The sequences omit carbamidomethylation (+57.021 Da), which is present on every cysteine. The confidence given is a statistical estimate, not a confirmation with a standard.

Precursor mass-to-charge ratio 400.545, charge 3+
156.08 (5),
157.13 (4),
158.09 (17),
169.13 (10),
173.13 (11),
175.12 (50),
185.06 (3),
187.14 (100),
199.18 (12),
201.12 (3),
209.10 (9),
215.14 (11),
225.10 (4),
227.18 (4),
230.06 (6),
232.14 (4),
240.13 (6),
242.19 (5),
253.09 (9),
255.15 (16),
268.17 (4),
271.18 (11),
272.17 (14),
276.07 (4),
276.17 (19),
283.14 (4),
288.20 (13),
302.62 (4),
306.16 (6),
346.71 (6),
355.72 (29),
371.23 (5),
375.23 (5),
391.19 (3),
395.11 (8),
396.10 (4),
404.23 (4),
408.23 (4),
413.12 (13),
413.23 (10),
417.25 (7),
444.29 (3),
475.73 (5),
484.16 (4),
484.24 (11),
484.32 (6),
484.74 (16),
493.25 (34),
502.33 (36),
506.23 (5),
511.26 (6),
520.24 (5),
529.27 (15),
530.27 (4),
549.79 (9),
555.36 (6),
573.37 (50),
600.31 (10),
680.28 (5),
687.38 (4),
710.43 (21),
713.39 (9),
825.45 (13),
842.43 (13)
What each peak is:
175.12	y1
288.20	y2
502.33	y4
573.37	y5
710.43	y6
355.72	y6 2+
825.45	y7
413.23	y7 2+
493.25	y8 2+
549.79	y9 2+
215.14	b2
158.09	y1-NH3
271.18	y2-NH3
555.36	y5-H2O
346.71	y6-H2O 2+
404.23	y7-H2O 2+
484.24	y8-H2O 2+
484.74	y8-NH3 2+
680.28	b6-H2O
187.14	a2
209.10	int. HA
225.10	int. DH-CO
253.09	int. DH
276.07	int. CD
413.12	int. CDH
484.16	int. CDHA
Putative peptide: TLCDHATILR 99%
Calculated mass: 1198.6128 Da
Bond coverage: 8 of 9
Neutral mass: 1198.613 Da
Order not fixed by the main ion series: T7-I8
Likely interfering peptide: ILKEIAEGAPR, 3+, precursor 399.57. Ions: b2 227.18, y2 272.17, b4 484.32, y5 529.27, y6 600.31, y7 713.39, y8 842.43

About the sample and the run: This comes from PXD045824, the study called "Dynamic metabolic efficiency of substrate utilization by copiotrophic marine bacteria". Species in the dataset: Alteromonas macleodii and Ruegeria pomeroyi DSS-3. Recorded for this sample: strain: DSS-3; material: cells; medium: acetate. The protease here was trypsin. Acquisition instrument: Orbitrap Fusion.